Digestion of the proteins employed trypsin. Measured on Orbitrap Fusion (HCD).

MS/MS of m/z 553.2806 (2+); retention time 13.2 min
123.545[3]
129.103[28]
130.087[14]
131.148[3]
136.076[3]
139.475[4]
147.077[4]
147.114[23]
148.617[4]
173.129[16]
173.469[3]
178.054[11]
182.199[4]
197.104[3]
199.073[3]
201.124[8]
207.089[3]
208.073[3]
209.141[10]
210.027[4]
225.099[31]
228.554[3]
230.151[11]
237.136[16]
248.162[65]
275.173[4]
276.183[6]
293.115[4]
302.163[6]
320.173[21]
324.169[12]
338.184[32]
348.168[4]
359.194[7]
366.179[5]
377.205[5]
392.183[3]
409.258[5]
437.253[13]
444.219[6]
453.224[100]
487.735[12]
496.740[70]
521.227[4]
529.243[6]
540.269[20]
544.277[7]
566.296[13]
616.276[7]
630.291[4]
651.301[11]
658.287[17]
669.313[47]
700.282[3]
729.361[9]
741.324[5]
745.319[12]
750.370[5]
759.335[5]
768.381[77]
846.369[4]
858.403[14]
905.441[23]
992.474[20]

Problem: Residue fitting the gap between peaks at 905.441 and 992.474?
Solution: The spacing of 87.033 matches serine (S), whose residue mass is 87.032.

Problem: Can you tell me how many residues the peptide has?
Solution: Number of residues: 9.

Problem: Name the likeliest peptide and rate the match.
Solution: ISHVEYETK (0.99)

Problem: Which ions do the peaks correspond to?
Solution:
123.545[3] [unknown]
129.103[28] [y1-18]
130.087[14] [y1-17]
131.148[3] [unknown]
136.076[3] [imm Y]
139.475[4] [unknown]
147.077[4] [unknown]
147.114[23] [y1]
148.617[4] [unknown]
173.129[16] [a2]
173.469[3] [unknown]
178.054[11] [unknown]
182.199[4] [unknown]
197.104[3] [int SH-28]
199.073[3] [unknown]
201.124[8] [b2]
207.089[3] [int SH-18]
208.073[3] [unknown]
209.141[10] [int HV-28]
210.027[4] [unknown]
225.099[31] [int SH]
228.554[3] [unknown]
230.151[11] [y2-18]
237.136[16] [int HV]
248.162[65] [y2]
275.173[4] [unknown]
276.183[6] [unknown]
293.115[4] [int EY]
302.163[6] [unknown]
320.173[21] [b3-18]
324.169[12] [int SHV]
338.184[32] [b3]
348.168[4] [int HVE-18]
359.194[7] [y3-18]
366.179[5] [int HVE]
377.205[5] [y3]
392.183[3] [int VEY]
409.258[5] [a4]
437.253[13] [b4]
444.219[6] [y7-18^2]
453.224[100] [y7^2]
487.735[12] [y8-18^2]
496.740[70] [y8^2]
521.227[4] [int VEYE]
529.243[6] [int HVEY]
540.269[20] [y4]
544.277[7] [parent-18^2]
566.296[13] [b5]
616.276[7] [unknown]
630.291[4] [unknown]
651.301[11] [y5-18]
658.287[17] [unknown]
669.313[47] [y5]
700.282[3] [unknown]
729.361[9] [b6]
741.324[5] [unknown]
745.319[12] [unknown]
750.370[5] [y6-18]
759.335[5] [unknown]
768.381[77] [y6]
846.369[4] [unknown]
858.403[14] [b7]
905.441[23] [y7]
992.474[20] [y8]

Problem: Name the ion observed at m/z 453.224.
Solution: The ion at m/z 453.224 is y7^2, corresponding to the last 7 residues (HVEYETK), charge 2+.